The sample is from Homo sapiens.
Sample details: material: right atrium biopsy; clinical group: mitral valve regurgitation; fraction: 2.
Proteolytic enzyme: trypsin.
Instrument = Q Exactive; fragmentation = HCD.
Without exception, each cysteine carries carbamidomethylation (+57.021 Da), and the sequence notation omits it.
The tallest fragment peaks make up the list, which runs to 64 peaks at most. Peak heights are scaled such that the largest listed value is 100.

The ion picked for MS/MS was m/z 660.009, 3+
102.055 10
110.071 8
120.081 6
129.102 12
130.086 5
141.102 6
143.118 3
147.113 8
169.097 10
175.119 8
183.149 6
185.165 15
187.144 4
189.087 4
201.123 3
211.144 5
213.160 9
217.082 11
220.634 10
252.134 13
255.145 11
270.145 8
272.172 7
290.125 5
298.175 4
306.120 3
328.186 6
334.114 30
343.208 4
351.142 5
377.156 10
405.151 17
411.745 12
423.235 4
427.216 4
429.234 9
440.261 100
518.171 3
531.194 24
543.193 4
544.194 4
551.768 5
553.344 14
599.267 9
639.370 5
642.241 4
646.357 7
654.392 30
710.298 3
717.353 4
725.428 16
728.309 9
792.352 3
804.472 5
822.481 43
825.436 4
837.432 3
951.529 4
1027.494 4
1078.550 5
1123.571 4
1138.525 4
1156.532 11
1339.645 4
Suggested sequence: VLDTPLSEGDEPATLPAPR
How sure: very strong, 99%
Modified residues: none
Formula: C86H140N22O31
Calculated mass: 1977.0055 Da
Backbone bonds with an ion: 14 of 18
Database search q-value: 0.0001
Organism: Homo sapiens
Observed mass: 1977.005 Da
Stretches of unproven order: V1-L2, P5-L6, S7-E8, G9-D10
What each peak is: 440.26 = y4, 822.48 = y8, 654.39 = y6, 725.43 = y7, 185.17 = a2, 553.34 = y5, 252.13 = int(PAT-18), 411.75 = y8(2+), 255.15 = y2-17, 217.08 = int(DT), 1156.53 = b11, 169.10 = int(PA), 102.06 = Imm-E, 220.63 = y4(2+), 429.23 = b4, 213.16 = b2, 599.27 = int(PLSEGD), 270.15 = int(PAT), 175.12 = y1, 272.17 = y2, 328.19 = b3, 141.10 = int(PA-28), 183.15 = int(PL-28), 804.47 = y8-18, 211.14 = int(PL), 639.37 = b6, 189.09 = int(DT-28), 1027.49 = b10, 1339.65 = y13, 1123.57 = y11, 1138.53 = b11-18, 343.21 = y3, 423.24 = y4-17, 427.22 = int(LDTP), 951.53 = y9, 298.18 = int(PLS), 201.12 = int(LS), 837.43 = b8-18